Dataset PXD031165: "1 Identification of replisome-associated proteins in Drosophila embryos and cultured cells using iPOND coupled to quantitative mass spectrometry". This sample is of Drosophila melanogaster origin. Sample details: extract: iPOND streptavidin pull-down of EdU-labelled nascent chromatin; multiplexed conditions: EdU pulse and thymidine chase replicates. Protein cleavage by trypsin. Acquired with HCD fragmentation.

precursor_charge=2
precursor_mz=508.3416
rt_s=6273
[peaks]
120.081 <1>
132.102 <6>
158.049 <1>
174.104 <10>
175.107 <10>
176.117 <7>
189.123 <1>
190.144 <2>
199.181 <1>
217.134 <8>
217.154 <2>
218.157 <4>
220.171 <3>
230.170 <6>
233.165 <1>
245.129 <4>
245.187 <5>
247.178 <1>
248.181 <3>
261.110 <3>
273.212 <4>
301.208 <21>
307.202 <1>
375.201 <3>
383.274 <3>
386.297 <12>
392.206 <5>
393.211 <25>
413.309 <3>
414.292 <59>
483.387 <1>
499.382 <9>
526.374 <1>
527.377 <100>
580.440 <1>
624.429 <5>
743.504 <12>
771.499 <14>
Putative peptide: (+229.16)-AIIPFLL (about even, 50%); alternatively (+229.16)-ALIPFIL (about even, 50%)
The sequence fits with Ile and with Leu.
Measured neutral mass: 1014.669 Da
Ions assigned for the leading candidate: 527.377 -> b3; 414.292 -> b2; 301.208 -> b1; 771.499 -> b5; 743.504 -> a5; 386.297 -> a2; 499.382 -> a3; 217.134 -> int PF-CO; 230.170 -> whole tag; 132.102 -> y1; 245.187 -> y2; 624.429 -> b4; 245.129 -> int PF; 273.212 -> a1; 120.081 -> Imm-F